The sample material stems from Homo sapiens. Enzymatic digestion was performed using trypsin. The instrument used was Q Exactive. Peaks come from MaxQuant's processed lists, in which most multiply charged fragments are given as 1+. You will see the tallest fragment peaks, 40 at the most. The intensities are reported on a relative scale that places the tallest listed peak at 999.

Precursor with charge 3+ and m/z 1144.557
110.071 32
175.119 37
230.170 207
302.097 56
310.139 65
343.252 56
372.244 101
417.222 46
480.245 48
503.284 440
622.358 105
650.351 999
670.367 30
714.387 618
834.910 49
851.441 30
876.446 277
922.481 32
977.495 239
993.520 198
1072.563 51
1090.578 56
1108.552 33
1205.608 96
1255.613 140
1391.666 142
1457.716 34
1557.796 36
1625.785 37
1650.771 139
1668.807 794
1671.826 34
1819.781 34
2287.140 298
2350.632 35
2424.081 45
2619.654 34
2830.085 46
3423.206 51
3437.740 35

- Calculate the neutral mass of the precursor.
  Multiplying (m/z − 1.00728) by 3 gives a neutral mass of 3430.649 Da.

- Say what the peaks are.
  {"imm H": 110.07, "y1": 175.12, "tag ion": 230.17, "int(DEG)": 302.10, "b2": 372.24, "y7-H2O²⁺": 417.22, "b3": 503.28, "a4": 622.36, "b4": 650.35, "y6": 714.39, "y15²⁺": 834.91, "y7": 851.44, "b6": 876.45, "y8": 922.48, "b7": 977.50, "y9": 993.52, "b8-H2O": 1072.56, "b8": 1090.58, "y10": 1108.55, "b9": 1205.61, "y11": 1255.61, "b11": 1391.67, "b13": 1650.77, "y15": 1668.81}

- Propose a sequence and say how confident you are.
  1. [+229.1629]-AAMFPETLDEGMQIPSTQFDAAHPTNVQR (confidence 99%)

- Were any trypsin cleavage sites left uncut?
  No, none.

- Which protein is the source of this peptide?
  Catenin beta-1 (CTNNB1, P35222), residues 96 to 124.